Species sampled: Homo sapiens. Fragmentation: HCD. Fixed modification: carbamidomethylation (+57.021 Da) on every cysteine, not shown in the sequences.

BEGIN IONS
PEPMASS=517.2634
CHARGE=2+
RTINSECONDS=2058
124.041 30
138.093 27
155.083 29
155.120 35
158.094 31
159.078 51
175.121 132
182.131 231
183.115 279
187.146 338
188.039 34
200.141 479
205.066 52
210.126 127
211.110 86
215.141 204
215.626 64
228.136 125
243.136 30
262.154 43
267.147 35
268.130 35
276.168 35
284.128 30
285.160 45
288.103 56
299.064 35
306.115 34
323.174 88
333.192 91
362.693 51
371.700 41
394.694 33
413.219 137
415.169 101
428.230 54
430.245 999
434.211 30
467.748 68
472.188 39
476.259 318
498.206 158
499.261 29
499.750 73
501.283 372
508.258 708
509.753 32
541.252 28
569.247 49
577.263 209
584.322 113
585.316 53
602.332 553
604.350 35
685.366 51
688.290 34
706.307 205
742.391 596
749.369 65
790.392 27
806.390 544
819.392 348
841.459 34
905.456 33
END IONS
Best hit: QVGM(ox)TAPGTR 99%
Mods: oxidation on M4 | Formula: C41H72N14O15S | Monoisotopic mass: 1032.5022 Da | Intensity explained: 63% | Backbone bonds with an ion: 9 of 9 | Source protein: Calponin-2 (CNN2, Q99439) | Residues: 218-227 | Measured neutral mass: 1032.512 Da
Peak identities:
m/z 430.25: y4+
m/z 508.26: parent-H2O++
m/z 742.39: y8-CH4SO+
m/z 602.33: y6+
m/z 806.39: y8+
m/z 200.14: a2+
m/z 501.28: y5+
m/z 413.22: y4-NH3+
m/z 175.12: y1+
m/z 210.13: b2-H2O+
m/z 228.14: b2+
m/z 584.32: y6-H2O+
m/z 415.17: b4-NH3+
m/z 333.19: y3+
m/z 211.11: b2-NH3+
m/z 749.37: y7+
m/z 288.10: int. GM(ox)T-H2O
m/z 205.07: int. GM(ox)
m/z 685.37: y7-CH4SO+
m/z 159.08: int. GT
m/z 285.16: b3+
m/z 268.13: b3-NH3+
m/z 276.17: y2+
m/z 267.15: b3-H2O+
m/z 841.46: y9-CH4SO+
m/z 306.12: int. GM(ox)T
m/z 905.46: y9+
m/z 394.69: y8-H2O++
m/z 158.09: y1-NH3+
m/z 155.08: int. PG